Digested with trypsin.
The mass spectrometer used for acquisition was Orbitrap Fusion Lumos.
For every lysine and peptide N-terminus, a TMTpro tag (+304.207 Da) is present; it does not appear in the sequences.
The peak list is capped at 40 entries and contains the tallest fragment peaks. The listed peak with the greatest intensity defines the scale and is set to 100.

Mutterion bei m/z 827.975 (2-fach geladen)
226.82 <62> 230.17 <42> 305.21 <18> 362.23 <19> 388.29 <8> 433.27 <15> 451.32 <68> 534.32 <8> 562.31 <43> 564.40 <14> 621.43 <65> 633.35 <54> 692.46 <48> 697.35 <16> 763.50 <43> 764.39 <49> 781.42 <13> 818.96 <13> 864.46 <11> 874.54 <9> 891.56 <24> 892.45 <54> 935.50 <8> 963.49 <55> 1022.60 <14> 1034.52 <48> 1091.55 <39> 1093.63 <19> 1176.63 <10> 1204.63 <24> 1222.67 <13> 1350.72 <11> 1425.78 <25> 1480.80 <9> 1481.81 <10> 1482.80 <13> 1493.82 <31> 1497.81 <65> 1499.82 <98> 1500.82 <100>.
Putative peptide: GAEAMQAAGLK
Conf.: very high
Next best: nothing close
Mods: only the fixed ones; Monoisotopic mass: 1653.9369 Da; Cleavages seen: 10 of 10; Neutral mass: 1653.935 Da; Order taken from the database: none
Peaks accounted for:
m/z 451.32: y_1
m/z 621.43: y_3
m/z 963.49: b_7
m/z 633.35: b_4
m/z 892.45: b_6
m/z 764.39: b_5
m/z 692.46: y_4
m/z 1034.52: b_8
m/z 763.50: y_5
m/z 562.31: b_3
m/z 1091.55: b_9
m/z 1204.63: b_10
m/z 891.56: y_6
m/z 362.23: b_1
m/z 1093.63: y_8
m/z 305.21: intact tag
m/z 433.27: b_2
m/z 1022.60: y_7
m/z 564.40: y_2
m/z 1222.67: y_9
m/z 818.96: parent-H2O(2+)
m/z 864.46: a_6
m/z 1176.63: a_10
m/z 874.54: y_6-NH3
m/z 534.32: a_3
m/z 935.50: a_7